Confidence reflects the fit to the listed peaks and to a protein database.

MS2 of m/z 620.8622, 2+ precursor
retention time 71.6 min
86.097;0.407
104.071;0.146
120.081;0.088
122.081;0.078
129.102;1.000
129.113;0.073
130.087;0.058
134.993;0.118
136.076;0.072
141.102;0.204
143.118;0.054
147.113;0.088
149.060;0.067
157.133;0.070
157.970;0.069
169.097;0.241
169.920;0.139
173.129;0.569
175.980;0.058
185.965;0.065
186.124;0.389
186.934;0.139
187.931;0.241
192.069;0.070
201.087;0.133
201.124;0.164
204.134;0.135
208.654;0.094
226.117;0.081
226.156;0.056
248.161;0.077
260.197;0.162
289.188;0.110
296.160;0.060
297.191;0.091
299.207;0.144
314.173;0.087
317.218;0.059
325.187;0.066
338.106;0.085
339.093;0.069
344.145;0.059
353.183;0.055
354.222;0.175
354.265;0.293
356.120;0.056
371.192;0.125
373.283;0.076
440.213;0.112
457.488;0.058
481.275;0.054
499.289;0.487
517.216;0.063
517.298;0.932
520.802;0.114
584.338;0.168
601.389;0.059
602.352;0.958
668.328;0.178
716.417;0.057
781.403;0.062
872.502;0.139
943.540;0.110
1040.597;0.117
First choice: SLPAGVDVEIKL
Match confidence: fairly high, 90%
Modifications: none | Theoretical neutral mass: 1239.7075 Da | Share of listed intensity explained: 18% | Backbone bonds with an ion: 7 of 11 | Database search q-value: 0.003 | Protein: Small ribosomal subunit protein uS10 (rpsJ, A0A2Z6AVA2) | Organism: Desulfovibrio ferrophilus | Observed mass: 1239.710 Da | Termini: one end was not made by the enzyme
Ion assignments: 86.097: immonium L/I, 173.129: a2, 201.124: b2, 260.197: y2, 373.283: y3, 520.802: y10++, 601.389: y5, 716.417: y6, 872.502: y8, 943.540: y9, 1040.597: y10

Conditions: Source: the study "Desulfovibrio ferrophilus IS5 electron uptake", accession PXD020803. Sample organism: Desulfovibrio ferrophilus. Experimental condition: strain: IS5; material: whole cells. Digestion enzyme: trypsin. The instrument was Q Exactive HF.